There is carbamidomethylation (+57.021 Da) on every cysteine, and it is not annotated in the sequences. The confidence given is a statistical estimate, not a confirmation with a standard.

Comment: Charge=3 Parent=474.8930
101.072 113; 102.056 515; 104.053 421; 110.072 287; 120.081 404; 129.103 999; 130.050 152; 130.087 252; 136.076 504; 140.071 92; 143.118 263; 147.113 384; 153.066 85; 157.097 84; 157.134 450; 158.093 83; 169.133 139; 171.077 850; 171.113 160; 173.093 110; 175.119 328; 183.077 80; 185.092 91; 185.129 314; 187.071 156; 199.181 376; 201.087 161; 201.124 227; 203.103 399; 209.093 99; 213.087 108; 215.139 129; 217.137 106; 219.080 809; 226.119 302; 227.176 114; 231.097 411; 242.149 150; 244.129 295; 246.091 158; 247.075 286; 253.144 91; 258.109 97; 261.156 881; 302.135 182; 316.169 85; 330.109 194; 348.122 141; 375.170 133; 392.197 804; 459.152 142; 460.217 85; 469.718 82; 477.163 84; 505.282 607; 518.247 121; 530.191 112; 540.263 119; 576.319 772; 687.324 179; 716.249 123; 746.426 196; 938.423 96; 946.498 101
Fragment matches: imm. E 102.06; imm. M 104.05; y1-H2O+ 129.10; y1-NH3+ 130.09; GL-CO internal 143.12; y1+ 147.11; LA-CO internal 157.13; GL internal 171.11; EA-CO internal 173.09; EA-H2O internal 183.08; LA internal 185.13; EG internal 187.07; EA internal 201.09; TE-CO internal 203.10; TE-H2O internal 213.09; a2+ 219.08; TE internal 231.10; GLA internal 242.15; y2-NH3+ 244.13; MN internal 246.09; b2+ 247.08; y4++ 253.14; AEG internal 258.11; y2+ 261.16; TEA internal 302.14; ALM internal 316.17; b3-H2O+ 330.11; b3+ 348.12; y3-NH3+ 375.17; y3+ 392.20; b4-H2O+ 459.15; b4+ 477.16; y4+ 505.28; b5-H2O+ 530.19; y5+ 576.32; y7+ 746.43; y9+ 946.50
Plausible peptides:
1) DMTEAEGLALMNK, 0.99
PTMs: none
Elemental formula: C58H99N15O22S2
Calculated monoisotopic mass: 1421.6531 Da
Precursor error: +2.9 ppm
Backbone bonds with an ion: 9 of 12
Order taken from the database: D1-M2, A5-E6, G7-L8

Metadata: Proteolytic enzyme: trypsin. These are HCD spectra.